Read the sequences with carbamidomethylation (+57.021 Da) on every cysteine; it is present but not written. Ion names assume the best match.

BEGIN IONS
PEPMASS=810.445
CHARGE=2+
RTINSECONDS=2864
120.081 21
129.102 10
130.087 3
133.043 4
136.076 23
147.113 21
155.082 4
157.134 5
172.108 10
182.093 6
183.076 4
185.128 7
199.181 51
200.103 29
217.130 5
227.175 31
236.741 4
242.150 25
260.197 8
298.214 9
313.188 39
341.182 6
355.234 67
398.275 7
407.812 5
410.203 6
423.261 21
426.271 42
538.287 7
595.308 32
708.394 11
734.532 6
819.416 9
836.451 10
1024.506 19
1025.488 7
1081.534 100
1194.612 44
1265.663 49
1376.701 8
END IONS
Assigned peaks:
147.11  y1
260.20  y2
423.26  y3
538.29  y4
595.31  y5
708.39  y6
836.45  y7
1024.51  y9
1081.53  y10
1194.61  y11
1265.66  y12
227.18  b2
355.23  b3
426.27  b4
129.10  y1-H2O
130.09  y1-NH3
199.18  a2
398.28  a4
157.13  internal-AI-CO
172.11  internal-QA-CO
185.13  internal-AI
200.10  internal-QA
242.15  internal-LQ
313.19  internal-LQA
136.08  imm(Y)
Proposed peptide: ILQAIGGMQLGDYLK, 99%
Mods: none
Molecular formula: C73H122N18O21S
Monoisotopic mass: 1618.8753 Da
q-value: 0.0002

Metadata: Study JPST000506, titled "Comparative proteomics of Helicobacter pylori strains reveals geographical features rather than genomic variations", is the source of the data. Sample details: organism: Helicobacter pylori. For digestion, trypsin was used.